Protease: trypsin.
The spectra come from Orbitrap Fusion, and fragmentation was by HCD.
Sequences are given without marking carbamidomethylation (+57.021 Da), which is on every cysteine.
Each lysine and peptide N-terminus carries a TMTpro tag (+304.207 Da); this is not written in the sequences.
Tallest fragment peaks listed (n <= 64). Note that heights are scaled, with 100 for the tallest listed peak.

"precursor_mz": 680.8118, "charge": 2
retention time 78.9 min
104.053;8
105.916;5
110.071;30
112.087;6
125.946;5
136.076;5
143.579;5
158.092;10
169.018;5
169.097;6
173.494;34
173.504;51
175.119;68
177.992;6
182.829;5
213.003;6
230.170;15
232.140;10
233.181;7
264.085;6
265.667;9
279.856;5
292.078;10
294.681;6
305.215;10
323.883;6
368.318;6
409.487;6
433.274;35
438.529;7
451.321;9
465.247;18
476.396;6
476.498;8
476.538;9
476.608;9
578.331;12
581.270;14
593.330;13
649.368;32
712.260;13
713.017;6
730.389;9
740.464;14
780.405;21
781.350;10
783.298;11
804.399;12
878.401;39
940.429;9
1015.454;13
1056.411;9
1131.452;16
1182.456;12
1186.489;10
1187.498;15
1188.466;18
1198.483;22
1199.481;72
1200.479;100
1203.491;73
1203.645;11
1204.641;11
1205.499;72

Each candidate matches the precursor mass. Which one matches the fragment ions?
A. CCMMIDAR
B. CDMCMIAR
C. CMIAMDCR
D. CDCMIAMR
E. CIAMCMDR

Choice E (CIAMCMDR). Matched fragment ions of the b and y series: 3 for A, 4 for B, 4 for C, 4 for D and 7 for E.

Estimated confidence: secure
Explained peaks: imm(M) at 104.053; imm(R-NH3) at 112.087; y1-NH3 at 158.092; y1 at 175.119; intact tag at 305.215; b1 at 465.247; b2 at 578.331; b3 at 649.368; y5 at 712.260; b4 at 780.405; y6 at 783.298